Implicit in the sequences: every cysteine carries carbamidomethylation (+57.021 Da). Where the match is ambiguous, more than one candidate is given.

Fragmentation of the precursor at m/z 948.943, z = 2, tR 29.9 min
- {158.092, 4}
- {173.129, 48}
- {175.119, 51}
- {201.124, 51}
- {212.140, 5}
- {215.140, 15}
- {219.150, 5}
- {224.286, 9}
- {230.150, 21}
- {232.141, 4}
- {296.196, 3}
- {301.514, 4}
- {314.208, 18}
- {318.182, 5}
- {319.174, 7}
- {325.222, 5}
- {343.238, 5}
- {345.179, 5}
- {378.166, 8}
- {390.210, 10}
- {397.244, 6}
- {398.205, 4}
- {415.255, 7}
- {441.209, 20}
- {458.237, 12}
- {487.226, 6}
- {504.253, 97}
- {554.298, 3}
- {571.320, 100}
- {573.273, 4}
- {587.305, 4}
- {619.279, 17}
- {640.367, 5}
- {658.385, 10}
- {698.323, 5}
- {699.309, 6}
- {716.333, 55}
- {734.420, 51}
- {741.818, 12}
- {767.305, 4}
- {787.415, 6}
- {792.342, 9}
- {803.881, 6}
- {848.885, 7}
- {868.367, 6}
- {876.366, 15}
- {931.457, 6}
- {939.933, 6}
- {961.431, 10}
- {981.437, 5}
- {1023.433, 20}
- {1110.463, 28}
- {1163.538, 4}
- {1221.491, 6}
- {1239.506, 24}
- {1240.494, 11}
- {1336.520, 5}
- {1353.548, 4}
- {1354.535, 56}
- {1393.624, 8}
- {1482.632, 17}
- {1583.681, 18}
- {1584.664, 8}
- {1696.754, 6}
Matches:
- TVLTKDESFCPN[Deamidated]NASGR - 99%
Modified residues: deamidation on N12; Molecular formula: C78H125N23O30S; Calculated mass: 1895.8683 Da; Backbone bonds with an ion: 15 of 16; Measured neutral mass: 1895.871 Da; Residues whose order the peaks leave open: T1-V2
Interpreted peaks: y1 = 175.119 | y2 = 232.141 | y3 = 319.174 | y4 = 390.210 | y5 = 504.253 | y6 = 619.279 | y7 = 716.333 | y8 = 876.366 | y9 = 1023.433 | y10 = 1110.463 | y11 = 1239.506 | y12 = 1354.535 | y13 = 1482.632 | y13²⁺ = 741.818 | y14 = 1583.681 | y14²⁺ = 792.342 | y15 = 1696.754 | y15²⁺ = 848.885 | b2 = 201.124 | b3 = 314.208 | b4 = 415.255 | b7 = 787.415 | b12 = 1393.624 | y1-NH3 = 158.092 | y5-NH3 = 487.226 | y7-H2O = 698.323 | y7-NH3 = 699.309 | y11-H2O = 1221.491 | y12-H2O = 1336.520 | b3-H2O = 296.196 | b4-H2O = 397.244 | b6-H2O = 640.367 | b10-H2O = 1163.538 | a2 = 173.129 | precursor-H2O²⁺ = 939.933 | internal-TK-H2O = 212.140 | internal-LT = 215.140 | internal-TK = 230.150 | internal-TKD = 345.179

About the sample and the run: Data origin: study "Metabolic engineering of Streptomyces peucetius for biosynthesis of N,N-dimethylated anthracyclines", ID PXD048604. This one is from Streptomyces peucetius subsp. caesius. Biomass lysed in SDS buffer, chloroform-methanol precipitation, RapiGest, DTT/iodoacetamide, trypsin digestion, StageTip C18 desalting; nanoLC (HSS T3 C18) on Q Exactive HF, positive DDA, MaxQuant LFQ. Enzyme: trypsin. Mass spectrometer Q Exactive HF, fragmentation HCD.